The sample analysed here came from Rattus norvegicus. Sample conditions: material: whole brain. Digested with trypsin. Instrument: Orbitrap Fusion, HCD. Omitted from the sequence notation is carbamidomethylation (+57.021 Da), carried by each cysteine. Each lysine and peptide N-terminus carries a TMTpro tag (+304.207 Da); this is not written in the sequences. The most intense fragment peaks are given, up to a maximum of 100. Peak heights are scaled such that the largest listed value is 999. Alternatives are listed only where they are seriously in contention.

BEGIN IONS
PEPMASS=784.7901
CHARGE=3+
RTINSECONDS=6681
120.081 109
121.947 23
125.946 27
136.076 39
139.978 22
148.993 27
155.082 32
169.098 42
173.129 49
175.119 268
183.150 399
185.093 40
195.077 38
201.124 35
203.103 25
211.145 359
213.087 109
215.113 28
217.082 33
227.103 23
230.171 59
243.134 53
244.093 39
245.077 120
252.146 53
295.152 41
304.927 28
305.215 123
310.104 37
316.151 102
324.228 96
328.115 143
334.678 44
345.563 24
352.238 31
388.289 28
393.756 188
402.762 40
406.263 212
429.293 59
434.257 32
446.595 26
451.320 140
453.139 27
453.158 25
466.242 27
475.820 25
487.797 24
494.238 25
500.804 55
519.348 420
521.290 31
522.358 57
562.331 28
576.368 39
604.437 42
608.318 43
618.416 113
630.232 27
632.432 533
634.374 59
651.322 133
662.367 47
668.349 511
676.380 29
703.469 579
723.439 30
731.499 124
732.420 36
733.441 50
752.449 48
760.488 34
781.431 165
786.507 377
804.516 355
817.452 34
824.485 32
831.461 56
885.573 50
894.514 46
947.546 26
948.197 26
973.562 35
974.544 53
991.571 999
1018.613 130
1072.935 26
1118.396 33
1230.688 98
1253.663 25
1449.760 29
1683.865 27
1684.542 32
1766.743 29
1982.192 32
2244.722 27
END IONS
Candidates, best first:
- TLLATVDETIPILPASTHR, high
Formula: C99[13C]7H179N25[15N]2O32
Theoretical neutral mass: 2351.3385 Da
Precursor error: +4.2 ppm
Observed mass: 2351.348 Da
Order not fixed by the main ion series: E8-I10, P14-H18
Matched peaks: [(169.098, "int. PA"), (173.129, "int. TV-CO"), (175.119, "y1"), (183.150, "int. IP-CO"), (201.124, "int. TV"), (211.145, "int. IP"), (217.082, "int. DE-CO"), (245.077, "int. DE"), (295.152, "y2-NH3"), (305.215, "intact tag"), (316.151, "int. TVD"), (324.228, "int. IPI"), (334.678, "y6++"), (406.263, "b1"), (494.238, "int. PASTH"), (519.348, "b2"), (604.437, "a3"), (632.432, "b3"), (651.322, "y6-NH3"), (668.349, "y6"), (703.469, "b4"), (781.431, "y7"), (786.507, "b5-H2O"), (804.516, "b5"), (885.573, "b6-H2O"), (894.514, "y8"), (973.562, "y9-H2O"), (974.544, "y9-NH3"), (991.571, "y9"), (1018.613, "b7"), (1230.688, "b9-H2O"), (1449.760, "y13")]